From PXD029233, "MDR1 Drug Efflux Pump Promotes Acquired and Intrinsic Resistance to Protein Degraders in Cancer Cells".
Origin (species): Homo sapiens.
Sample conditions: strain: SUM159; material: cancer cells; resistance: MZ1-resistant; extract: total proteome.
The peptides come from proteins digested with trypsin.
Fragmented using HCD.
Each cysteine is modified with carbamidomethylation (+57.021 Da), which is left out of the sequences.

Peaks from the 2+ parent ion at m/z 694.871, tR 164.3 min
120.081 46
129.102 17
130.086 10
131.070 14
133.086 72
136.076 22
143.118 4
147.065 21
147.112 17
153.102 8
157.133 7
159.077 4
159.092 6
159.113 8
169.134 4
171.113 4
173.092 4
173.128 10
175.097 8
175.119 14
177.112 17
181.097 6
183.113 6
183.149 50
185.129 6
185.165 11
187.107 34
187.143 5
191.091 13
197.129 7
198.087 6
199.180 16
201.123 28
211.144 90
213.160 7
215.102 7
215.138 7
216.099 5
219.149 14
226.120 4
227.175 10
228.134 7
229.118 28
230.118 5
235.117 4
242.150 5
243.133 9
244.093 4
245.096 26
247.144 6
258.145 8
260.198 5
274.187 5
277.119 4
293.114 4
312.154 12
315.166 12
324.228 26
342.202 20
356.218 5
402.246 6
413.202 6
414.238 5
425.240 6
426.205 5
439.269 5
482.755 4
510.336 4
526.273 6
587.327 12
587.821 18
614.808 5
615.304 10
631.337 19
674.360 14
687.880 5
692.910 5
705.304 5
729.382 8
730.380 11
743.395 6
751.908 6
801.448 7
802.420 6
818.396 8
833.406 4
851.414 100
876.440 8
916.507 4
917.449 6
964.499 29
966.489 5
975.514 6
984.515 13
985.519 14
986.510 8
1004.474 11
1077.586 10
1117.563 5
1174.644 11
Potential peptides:
- DVPLLPSLDYEK (confidence 90%)
Chemical formula: C64H101N13O21
Calculated mass: 1387.7235 Da
Matched intensity: 28%
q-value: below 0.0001
Protein: LisH domain-containing protein ARMC9 (ARMC9, Q7Z3E5)
Position in protein: 309-320
Stretches of unproven order: D1-V2, P6-E11
Explained peaks: y1-H2O at 129.102, y1-NH3 at 130.086, Y immonium at 136.076, y1 at 147.112, a2 at 187.107, b2 at 215.102, y2-H2O at 258.145, b3 at 312.154, internal-PLL at 324.228, internal-PSLD at 413.202, b4 at 425.240, y7++ at 426.205, y8++ at 482.755, y10++ at 587.821, internal-PSLDYE at 705.304, y7-H2O at 833.406, y7 at 851.414, y8 at 964.499, y9 at 1077.586, y10 at 1174.644